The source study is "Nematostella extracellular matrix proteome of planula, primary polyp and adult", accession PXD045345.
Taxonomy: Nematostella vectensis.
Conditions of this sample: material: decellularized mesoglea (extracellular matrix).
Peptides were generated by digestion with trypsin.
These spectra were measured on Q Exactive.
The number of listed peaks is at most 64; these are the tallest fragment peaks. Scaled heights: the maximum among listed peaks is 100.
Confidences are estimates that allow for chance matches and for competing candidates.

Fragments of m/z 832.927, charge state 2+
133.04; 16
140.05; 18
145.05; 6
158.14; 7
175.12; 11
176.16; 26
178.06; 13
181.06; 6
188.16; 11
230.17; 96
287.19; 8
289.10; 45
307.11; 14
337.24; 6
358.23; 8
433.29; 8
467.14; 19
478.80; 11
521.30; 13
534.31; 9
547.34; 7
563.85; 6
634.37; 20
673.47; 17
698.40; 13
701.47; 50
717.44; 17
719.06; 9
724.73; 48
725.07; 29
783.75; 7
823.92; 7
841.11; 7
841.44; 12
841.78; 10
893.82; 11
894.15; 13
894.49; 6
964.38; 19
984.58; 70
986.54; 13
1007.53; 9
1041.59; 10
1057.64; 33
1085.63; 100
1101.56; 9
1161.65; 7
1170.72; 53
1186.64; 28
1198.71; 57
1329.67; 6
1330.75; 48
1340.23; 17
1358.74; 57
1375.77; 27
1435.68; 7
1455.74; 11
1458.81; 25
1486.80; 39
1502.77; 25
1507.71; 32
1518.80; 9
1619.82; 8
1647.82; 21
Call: [TMT6plex]-GGK[TMT6plex]PGETIC[Carbamidomethyl]QC[Carbamidomethyl] (secure)
Molecular formula: C63[13C]8H119N17[15N]2O22S2
Monoisotopic mass: 1663.8428 Da
Share of listed intensity explained: 56%
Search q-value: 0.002
Protein: UspA domain-containing protein (NEMVEDRAFT_v1g236573, A7RRQ2)
Measured neutral mass: 1663.839 Da
Specificity: one end was not made by the enzyme
Residues the ladder does not order: G2-K3, P4-E6
Annotation:
133.04; 16 imm. C(cam)
140.05; 18 ?
145.05; 6 ?
158.14; 7 ?
175.12; 11 ?
176.16; 26 ?
178.06; 13 ?
181.06; 6 ?
188.16; 11 ?
230.17; 96 whole tag
287.19; 8 b1
289.10; 45 y2-H2O
307.11; 14 y2
337.24; 6 ?
358.23; 8 ?
433.29; 8 ?
467.14; 19 y3
478.80; 11 ?
521.30; 13 ?
534.31; 9 b7-H2O++
547.34; 7 ?
563.85; 6 ?
634.37; 20 ?
673.47; 17 a3
698.40; 13 ?
701.47; 50 b3
717.44; 17 ?
719.06; 9 ?
724.73; 48 ?
725.07; 29 ?
783.75; 7 ?
823.92; 7 parent-H2O++
841.11; 7 ?
841.44; 12 ?
841.78; 10 ?
893.82; 11 ?
894.15; 13 ?
894.49; 6 ?
964.38; 19 y8
984.58; 70 b6
986.54; 13 ?
1007.53; 9 ?
1041.59; 10 ?
1057.64; 33 a7
1085.63; 100 b7
1101.56; 9 ?
1161.65; 7 ?
1170.72; 53 a8
1186.64; 28 ?
1198.71; 57 b8
1329.67; 6 ?
1330.75; 48 a9
1340.23; 17 ?
1358.74; 57 b9
1375.77; 27 ?
1435.68; 7 ?
1455.74; 11 ?
1458.81; 25 a10
1486.80; 39 b10
1502.77; 25 ?
1507.71; 32 ?
1518.80; 9 ?
1619.82; 8 ?
1647.82; 21 ?